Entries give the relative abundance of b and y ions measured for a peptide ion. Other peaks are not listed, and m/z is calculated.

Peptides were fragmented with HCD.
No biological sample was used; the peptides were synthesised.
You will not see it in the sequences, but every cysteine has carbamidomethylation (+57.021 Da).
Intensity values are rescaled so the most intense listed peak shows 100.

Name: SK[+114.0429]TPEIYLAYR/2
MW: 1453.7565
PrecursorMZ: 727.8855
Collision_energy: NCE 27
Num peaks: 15
175.119 8 y1
330.177 26 b2
338.182 3 y2
409.219 4 y3
431.225 42 b3
512.777 4 y8^2
522.303 3 y4
563.301 5 y9^2
685.367 11 y5
770.404 2 b6
798.451 5 y6
927.493 3 y7
1024.546 100 y8
1117.589 1 b9
1125.594 51 y9

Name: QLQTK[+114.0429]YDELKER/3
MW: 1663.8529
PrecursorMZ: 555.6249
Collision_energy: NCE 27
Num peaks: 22
175.119 8 y1
216.632 1 y3^2
242.150 15 b2
273.174 14 y4^2
304.162 10 y2
337.695 10 y5^2
370.208 3 b3
395.209 12 y6^2
432.257 22 y3
471.256 2 b4
476.740 38 y7^2
545.341 18 y4
597.809 44 y8^2
648.333 100 y9^2
674.383 15 y5
681.357 2 b10^2
712.362 43 y10^2
745.878 1 b11^2
768.904 14 y11^2
789.410 18 y6
952.473 19 y7
1194.611 1 y8

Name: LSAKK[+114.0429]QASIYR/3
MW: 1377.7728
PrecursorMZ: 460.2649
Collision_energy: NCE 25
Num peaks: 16
175.119 2 y1
201.123 12 b2
338.182 4 y2
385.730 3 b6^2
421.248 4 b7^2
451.266 6 y3
464.764 1 b8^2
490.270 3 y7^2
538.298 18 y4
554.317 11 y8^2
589.836 57 y9^2
609.336 12 y5
633.352 100 y10^2
642.393 1 b5
737.394 3 y6
979.532 2 y7

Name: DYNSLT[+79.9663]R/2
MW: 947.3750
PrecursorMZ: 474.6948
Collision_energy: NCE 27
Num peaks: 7
175.119 21 y1
279.098 40 b2
393.140 12 b3
417.181 15 y6^2
469.217 7 y3
556.249 33 y4
670.292 100 y5

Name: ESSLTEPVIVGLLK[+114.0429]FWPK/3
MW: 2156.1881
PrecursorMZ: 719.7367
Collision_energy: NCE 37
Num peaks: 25
147.113 18 y1
217.082 13 b2
244.166 100 y2
304.114 12 b3
410.229 1 y5^2
417.198 2 b4
430.245 49 y3
466.771 4 y6^2
518.246 3 b5
551.824 2 y8^2
577.313 42 y4
647.288 7 b6
657.900 1 y10^2
744.341 2 b7
755.961 4 y12^2
819.451 30 y5
843.409 5 b8
932.535 25 y6
957.522 1 b16^2
1045.619 10 y7
1102.641 56 y8
1201.709 35 y9
1314.793 20 y10
1413.862 4 y11
1510.914 6 y12

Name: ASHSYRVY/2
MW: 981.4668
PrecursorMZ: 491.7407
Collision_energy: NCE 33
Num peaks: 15
159.076 4 b2
182.081 9 y1
281.150 2 y2
296.135 9 b3
351.670 9 b6^2
383.167 3 b4
401.204 3 b7^2
412.706 67 y6^2
437.251 5 y3
456.222 20 y7^2
600.314 23 y4
687.346 100 y5
702.332 2 b6
824.405 14 y6
911.437 3 y7

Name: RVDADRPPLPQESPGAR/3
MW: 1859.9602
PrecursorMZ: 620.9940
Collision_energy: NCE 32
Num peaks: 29
175.119 45 y1
246.156 2 y2
256.177 7 b2
357.188 38 b6^2
371.204 59 b3
400.230 11 y4
421.212 33 y8^2
442.241 5 b4
487.262 37 y5
510.783 24 b9^2
557.268 35 b5
574.807 30 y11^2
616.305 17 y6
623.339 13 b11^2
652.857 55 y12^2
687.860 52 b12^2
710.371 6 y13^2
713.369 8 b6
731.376 54 b13^2
744.363 6 y7
745.889 100 y14^2
803.403 35 y15^2
808.413 35 b15^2
841.416 82 y8
843.932 40 b16^2
852.937 57 y16^2
954.500 3 y9
1051.553 6 y10
1148.606 27 y11

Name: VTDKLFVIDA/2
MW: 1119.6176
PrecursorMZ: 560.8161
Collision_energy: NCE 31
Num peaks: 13
201.123 24 b2
205.082 97 y2
316.150 2 b3
318.166 13 y3
402.237 3 b7^2
444.245 9 b4
557.329 25 b5
704.398 65 b6
803.466 100 b7
916.550 19 b8
920.509 11 y8
1021.556 10 y9
1031.577 4 b9

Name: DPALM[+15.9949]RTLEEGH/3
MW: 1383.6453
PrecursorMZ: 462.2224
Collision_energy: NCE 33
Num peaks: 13
156.077 100 y1
213.087 12 b2
213.098 18 y2
284.124 17 b3
342.141 8 y3
397.208 2 b4
421.212 7 y7^2
471.183 6 y4
494.729 16 y8^2
551.271 26 y9^2
584.267 2 y5
586.790 26 y10^2
635.316 2 y11^2